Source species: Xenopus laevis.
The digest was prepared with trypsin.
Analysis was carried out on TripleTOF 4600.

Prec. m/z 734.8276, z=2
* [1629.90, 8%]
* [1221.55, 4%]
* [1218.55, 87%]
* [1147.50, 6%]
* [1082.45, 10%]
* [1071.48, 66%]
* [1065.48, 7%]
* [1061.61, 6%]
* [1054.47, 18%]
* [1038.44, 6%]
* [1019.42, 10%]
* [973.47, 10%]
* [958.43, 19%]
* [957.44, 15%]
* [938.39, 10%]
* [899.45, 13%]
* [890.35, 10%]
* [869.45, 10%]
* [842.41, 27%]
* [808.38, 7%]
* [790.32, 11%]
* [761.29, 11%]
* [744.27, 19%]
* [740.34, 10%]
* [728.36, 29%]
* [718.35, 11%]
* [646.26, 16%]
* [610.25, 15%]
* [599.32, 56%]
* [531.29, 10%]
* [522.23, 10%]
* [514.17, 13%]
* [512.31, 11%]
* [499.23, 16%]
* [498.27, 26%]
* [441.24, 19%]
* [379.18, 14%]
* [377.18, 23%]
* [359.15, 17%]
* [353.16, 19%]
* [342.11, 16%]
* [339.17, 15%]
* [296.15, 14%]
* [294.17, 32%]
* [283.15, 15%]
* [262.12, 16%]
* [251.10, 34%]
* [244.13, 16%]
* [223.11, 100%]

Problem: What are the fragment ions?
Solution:
ion	m/z
a2	223.11
b2	251.10
y4	498.27
y5	599.32
y6	728.36
y7	842.41
y8	957.44
y9-NH3	1054.47
y9	1071.48
y10	1218.55

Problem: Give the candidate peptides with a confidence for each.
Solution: SYFNDNETGFFK, 99%

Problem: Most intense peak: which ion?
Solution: mz=223.11; ion=a2; description=the first 2 residues (SY), charge 1+, minus CO

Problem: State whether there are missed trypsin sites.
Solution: None.